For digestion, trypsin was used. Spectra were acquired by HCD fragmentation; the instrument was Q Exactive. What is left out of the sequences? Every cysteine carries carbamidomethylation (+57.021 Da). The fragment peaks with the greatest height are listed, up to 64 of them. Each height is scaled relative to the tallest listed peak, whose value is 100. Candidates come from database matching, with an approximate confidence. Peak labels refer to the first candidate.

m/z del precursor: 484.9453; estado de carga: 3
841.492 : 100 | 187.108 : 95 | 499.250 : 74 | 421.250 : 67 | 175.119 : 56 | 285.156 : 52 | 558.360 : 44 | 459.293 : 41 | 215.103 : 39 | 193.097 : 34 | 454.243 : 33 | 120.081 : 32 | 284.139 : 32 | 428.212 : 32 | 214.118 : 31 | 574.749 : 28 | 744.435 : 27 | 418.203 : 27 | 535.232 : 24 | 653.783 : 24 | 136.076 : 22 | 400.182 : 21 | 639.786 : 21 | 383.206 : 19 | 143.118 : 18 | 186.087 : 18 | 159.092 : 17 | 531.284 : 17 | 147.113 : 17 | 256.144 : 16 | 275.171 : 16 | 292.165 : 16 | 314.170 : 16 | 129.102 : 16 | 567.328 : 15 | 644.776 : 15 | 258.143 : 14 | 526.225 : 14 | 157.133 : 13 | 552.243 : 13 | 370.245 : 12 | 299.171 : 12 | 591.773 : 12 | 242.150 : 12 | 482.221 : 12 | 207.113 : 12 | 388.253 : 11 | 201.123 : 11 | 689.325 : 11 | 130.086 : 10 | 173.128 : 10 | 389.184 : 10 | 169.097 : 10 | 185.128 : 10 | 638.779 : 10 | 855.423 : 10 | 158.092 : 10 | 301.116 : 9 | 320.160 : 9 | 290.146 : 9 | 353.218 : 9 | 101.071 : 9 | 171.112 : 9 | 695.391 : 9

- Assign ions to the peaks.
  * 147.113 = y1 +K
* 275.171 = y2 +Q
* 388.253 = y3 +I
* 459.293 = y4 +A
* 558.360 = y5 +V
* 744.435 = y6 +W
* 841.492 = y7 +P
* 421.250 = y7(2+)
* 215.103 = b2 +DV
* 314.170 = b3 +V
* 428.212 = b4 +N
* 499.250 = b5 +A
* 129.102 = y1-H2O
* 130.086 = y1-NH3
* 258.143 = y2-NH3
* 370.245 = y3-H2O
* 482.221 = b5-NH3
* 187.108 = a2
* 143.118 = int(VA-CO)
* 157.133 = int(AI-CO)
* 158.092 = int(NA-CO)
* 171.112 = int(VA)
* 185.128 = int(AI)
* 186.087 = int(NA)
* 214.118 = int(VN)
* 242.150 = int(IQ)
* 256.144 = int(PW-CO)
* 284.139 = int(PW)
* 285.156 = int(VNA)
* 299.171 = int(NAI)
* 383.206 = int(PWV)
* 454.243 = int(PWVA)
* 567.328 = int(PWVAI)
* 695.391 = int(PWVAIQ)
* 101.071 = Q immonium
* 159.092 = W immonium

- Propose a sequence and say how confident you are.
  1. DVVNAIPWVAIQK, probability 99%

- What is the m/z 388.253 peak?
  The ion y3 accounts for m/z 388.253: the last 3 residues (IQK), charge 1+.

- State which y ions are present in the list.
  y1, y2, y3, y4, y5, y6 and y7.

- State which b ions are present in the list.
  b2, b3, b4 and b5.

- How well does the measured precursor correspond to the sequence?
  The calculated m/z is 484.9452, so the error is +0.3 ppm.